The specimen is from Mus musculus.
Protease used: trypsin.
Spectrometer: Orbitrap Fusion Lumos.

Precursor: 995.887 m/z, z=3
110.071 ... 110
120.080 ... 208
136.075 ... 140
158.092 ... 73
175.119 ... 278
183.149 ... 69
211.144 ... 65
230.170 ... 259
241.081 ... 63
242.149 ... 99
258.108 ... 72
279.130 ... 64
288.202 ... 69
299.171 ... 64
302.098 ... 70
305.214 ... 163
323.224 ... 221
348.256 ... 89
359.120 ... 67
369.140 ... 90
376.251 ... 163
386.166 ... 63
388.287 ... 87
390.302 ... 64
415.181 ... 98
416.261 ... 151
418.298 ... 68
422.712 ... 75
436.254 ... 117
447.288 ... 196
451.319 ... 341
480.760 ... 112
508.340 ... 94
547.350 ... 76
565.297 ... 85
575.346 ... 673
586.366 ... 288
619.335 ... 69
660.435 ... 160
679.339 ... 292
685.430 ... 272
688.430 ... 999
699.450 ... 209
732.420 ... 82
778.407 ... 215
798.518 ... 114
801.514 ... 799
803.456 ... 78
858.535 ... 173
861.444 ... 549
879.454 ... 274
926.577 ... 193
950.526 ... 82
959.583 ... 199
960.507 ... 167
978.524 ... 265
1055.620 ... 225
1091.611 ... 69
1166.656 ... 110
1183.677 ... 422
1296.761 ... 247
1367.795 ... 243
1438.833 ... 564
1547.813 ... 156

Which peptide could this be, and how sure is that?
1. [+304.2071]-AAQLIGTC[+57.0215]SQNVAAIQEQVLGLGALR | 0.99

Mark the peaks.
688.430 [b4], 801.514 [b5], 575.346 [b3], 1438.833 [y14], 1183.677 [y11], 586.366 [y6], 175.119 [y1], 1296.761 [y12], 1367.795 [y13], 1055.620 [y10], 699.450 [y7], 959.583 [b7], 447.288 [b2], 926.577 [y9], 858.535 [b6], 376.251 [b1], 305.214 [tag ion], 660.435 [a4], 1547.813 [b12], 416.261 [y4], 798.518 [y8], 1166.656 [y11-17], 242.149 [int QL], 348.256 [a1], 547.350 [a3], 158.092 [y1-17], 258.108 [int QE], 288.202 [y2], 299.171 [int GLGA], 386.166 [int QEQ]

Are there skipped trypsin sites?
It has none.